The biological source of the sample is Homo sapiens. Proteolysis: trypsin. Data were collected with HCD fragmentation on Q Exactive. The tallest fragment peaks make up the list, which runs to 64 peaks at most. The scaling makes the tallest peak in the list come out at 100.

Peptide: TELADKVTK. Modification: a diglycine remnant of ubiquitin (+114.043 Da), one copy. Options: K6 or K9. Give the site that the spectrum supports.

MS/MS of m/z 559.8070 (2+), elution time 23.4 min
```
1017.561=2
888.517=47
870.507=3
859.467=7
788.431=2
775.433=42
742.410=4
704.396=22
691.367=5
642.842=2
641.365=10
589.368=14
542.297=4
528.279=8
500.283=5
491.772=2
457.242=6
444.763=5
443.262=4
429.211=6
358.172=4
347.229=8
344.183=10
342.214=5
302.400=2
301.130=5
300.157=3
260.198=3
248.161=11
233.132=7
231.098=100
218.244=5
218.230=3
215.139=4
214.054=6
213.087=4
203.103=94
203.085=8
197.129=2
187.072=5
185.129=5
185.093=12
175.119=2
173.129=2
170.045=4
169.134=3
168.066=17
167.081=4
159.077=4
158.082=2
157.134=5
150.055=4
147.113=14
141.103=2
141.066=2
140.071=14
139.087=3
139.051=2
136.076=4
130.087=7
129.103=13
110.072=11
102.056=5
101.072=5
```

Compatible with y1 at 147.113, y2 at 248.161 and y3 at 347.229: K6. Not compatible: K9. Site = K6; peptide = TELADK(gg)VTK.

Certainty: very strong
Interpreted peaks: 231.10 -> b2, 203.10 -> a2, 888.52 -> y7, 775.43 -> y6, 704.40 -> y5, 147.11 -> y1, 589.37 -> y4, 129.10 -> y1-18, 248.16 -> y2, 344.18 -> b3, 528.28 -> int ADK(gg)V, 347.23 -> y3, 130.09 -> y1-17, 457.24 -> int DK(gg)V, 429.21 -> int ADK(gg), 157.13 -> int LA-28, 444.76 -> y7^2, 342.21 -> int K(gg)V, 102.06 -> E immonium, 500.28 -> y8-18^2, 187.07 -> int AD, 185.13 -> int LA, 213.09 -> b2-18, 358.17 -> int DK(gg), 443.26 -> int K(gg)VT, 542.30 -> int LADK(gg), 159.08 -> int AD-28, 870.51 -> y7-18, 300.16 -> int LAD, 1017.56 -> y8